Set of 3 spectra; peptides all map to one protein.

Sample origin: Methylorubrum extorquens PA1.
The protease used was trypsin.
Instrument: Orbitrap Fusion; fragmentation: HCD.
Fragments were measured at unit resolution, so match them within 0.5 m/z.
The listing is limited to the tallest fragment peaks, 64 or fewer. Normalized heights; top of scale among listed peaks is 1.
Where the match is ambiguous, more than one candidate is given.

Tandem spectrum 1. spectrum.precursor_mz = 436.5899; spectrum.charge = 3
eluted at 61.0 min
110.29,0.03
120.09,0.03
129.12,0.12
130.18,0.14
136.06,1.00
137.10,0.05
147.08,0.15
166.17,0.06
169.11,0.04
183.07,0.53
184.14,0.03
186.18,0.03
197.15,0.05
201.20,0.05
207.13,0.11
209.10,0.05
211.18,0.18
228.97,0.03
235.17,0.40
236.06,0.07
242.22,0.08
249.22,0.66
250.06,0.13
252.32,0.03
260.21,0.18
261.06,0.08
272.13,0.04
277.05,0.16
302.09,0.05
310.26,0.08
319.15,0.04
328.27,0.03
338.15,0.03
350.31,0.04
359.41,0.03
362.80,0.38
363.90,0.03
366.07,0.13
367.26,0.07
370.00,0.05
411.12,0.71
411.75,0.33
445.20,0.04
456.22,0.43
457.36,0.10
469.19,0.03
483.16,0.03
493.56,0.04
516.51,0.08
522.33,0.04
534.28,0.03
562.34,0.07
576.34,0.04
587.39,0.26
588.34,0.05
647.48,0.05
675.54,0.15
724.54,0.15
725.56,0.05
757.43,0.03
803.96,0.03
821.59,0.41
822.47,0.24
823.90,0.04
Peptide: IYPLPHMPVLK [0.99]
Labelled peaks:
y1	147.08
y2	260.21
y3	359.41
y4	456.22
y5	587.39
y6	724.54
y6++	362.80
y7	821.59
y7++	411.12
b2	277.05
y1-H2O	129.12
a2	249.22
y2-H2O or y6+++	242.22
imm(Y)	136.06
y4 iso1	457.36
y5 iso1	588.34
y6 iso1	725.56
y7 iso1	822.47

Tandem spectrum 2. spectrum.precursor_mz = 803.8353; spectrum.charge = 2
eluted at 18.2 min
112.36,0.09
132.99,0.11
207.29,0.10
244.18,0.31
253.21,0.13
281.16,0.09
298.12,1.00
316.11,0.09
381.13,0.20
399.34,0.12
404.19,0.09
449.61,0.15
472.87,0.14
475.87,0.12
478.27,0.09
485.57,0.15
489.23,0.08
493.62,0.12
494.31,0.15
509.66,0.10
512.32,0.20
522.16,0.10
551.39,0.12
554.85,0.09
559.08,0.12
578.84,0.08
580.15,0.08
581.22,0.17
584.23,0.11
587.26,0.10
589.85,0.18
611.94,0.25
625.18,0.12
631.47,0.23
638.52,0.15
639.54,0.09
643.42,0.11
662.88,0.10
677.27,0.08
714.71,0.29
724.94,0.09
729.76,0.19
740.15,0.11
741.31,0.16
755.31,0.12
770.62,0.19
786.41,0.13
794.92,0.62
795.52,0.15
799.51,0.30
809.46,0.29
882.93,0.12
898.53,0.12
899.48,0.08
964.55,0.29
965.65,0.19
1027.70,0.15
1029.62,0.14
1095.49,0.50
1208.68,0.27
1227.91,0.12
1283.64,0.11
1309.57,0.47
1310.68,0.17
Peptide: C[+57.0215]HTIMNC[+57.0215]ANTC[+57.0215]PK [0.99]
Labelled peaks:
y2	244.18
y3	404.19
y8	964.55
y9	1095.49
y10	1208.68
y11	1309.57
b2	298.12
b4	512.32
b5	643.42
b3-H2O	381.13
b4-H2O	494.31
a1	132.99
parent-H2O++	794.92
y8 iso1	965.65
y11 iso1	1310.68

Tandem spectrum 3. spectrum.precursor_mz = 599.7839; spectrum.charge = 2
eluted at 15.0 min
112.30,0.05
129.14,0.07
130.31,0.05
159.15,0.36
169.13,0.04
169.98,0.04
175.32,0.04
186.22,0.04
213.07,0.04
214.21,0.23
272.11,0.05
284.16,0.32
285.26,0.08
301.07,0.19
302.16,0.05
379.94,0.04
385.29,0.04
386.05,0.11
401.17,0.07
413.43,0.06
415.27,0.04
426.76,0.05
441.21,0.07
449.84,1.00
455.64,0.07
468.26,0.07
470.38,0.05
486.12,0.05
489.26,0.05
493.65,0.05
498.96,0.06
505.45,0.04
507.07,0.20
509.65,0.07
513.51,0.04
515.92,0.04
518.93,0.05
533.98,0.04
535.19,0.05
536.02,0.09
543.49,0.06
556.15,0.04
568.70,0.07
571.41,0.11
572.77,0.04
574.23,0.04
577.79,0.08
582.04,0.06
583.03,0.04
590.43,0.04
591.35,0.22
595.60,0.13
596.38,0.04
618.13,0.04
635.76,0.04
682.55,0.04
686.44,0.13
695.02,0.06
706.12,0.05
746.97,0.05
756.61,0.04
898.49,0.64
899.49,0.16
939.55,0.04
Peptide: WNPDDGKNPR [0.99]
Labelled peaks:
y5	571.41
y6	686.44
y8	898.49
y8++	449.84
y9++	507.07
b2	301.07
b2-NH3	284.16
y8 iso1	899.49

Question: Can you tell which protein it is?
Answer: Succinate dehydrogenase iron-sulfur subunit (sdhB, Q84FZ2).

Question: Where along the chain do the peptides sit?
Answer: WNPDDGKNPR (35-44), IYPLPHMPVLK (128-138), CHTIMNCANTCPK (242-254).

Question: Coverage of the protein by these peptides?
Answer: The covered part amounts to 34 of 274 residues (12%).